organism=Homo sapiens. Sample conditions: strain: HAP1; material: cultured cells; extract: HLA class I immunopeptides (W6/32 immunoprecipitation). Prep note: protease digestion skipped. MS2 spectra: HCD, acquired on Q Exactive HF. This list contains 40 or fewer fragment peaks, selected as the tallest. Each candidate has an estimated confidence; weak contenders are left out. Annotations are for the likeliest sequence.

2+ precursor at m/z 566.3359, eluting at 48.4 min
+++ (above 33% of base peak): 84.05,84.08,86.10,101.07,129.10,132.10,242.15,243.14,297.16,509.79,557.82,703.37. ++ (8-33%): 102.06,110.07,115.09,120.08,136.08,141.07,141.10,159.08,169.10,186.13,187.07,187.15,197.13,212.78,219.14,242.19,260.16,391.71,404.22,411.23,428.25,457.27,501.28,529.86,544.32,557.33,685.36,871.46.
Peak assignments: 132.10 y1; 219.14 y2; 457.27 b8^2+; 544.32 y5-NH3; 557.33 precursor-H2O^2+; 557.82 precursor-NH3^2+; 84.05 immonium E-H2O; 86.10 immonium L/I; 102.06 immonium E
Candidate peptides: {"RETIASVRSL": 0.60}
Observed mass: 1130.657 Da